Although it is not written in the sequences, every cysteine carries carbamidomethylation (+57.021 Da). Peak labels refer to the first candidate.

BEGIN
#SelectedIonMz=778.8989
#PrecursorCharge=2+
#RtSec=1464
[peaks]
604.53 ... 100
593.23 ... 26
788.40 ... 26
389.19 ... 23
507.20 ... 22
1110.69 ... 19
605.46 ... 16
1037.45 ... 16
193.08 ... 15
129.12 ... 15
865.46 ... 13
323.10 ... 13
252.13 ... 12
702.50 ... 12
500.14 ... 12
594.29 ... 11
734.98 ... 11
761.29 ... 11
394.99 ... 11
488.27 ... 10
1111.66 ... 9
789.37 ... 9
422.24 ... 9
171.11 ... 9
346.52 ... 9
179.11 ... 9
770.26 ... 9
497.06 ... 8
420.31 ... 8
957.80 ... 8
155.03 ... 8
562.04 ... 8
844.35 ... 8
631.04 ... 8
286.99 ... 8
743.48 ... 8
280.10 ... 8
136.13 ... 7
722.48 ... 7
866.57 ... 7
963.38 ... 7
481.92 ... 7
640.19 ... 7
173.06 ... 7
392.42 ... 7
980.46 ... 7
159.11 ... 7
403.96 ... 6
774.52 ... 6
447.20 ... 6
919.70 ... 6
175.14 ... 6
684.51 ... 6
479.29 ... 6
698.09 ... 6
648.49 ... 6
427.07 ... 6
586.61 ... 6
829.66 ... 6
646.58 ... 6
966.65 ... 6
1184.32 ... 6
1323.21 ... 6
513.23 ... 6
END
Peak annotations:
175.14 → y1 +R
497.06 → y4 +PPQ
788.40 → y7 +PPP
394.99 → y7 2+
507.20 → y10 2+ +GPA
1110.69 → y11 +P
604.53 → y12 2+ +P
447.20 → b4
698.09 → b7 +PGP
963.38 → b10 +APP
479.29 → y4-H2O
193.08 → a2
136.13 → imm. Y
789.37 → y7 M+1
1111.66 → y11 M+1
Proposed sequence: GYEPPGPAPPPPPQR
Estimated confidence: confident
Calculated mass: 1555.7783 Da
Matched intensity: 37%
Bond coverage: 8 of 14
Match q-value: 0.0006
Precursor neutral mass: 1555.783 Da
Residues the ladder does not order: G1-E3, G6-P7, P12-Q14

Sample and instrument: Sample organism: Sus scrofa domesticus. Recorded for this sample: strain: Duroc; material: seminal plasma extracellular vesicles; method: nano-LC C18, Orbitrap Fusion Lumos, positive mode, data-dependent acquisition. Protease for the digest: trypsin. Fragmentation method: HCD. Fragment m/z values are accurate only to about 0.5.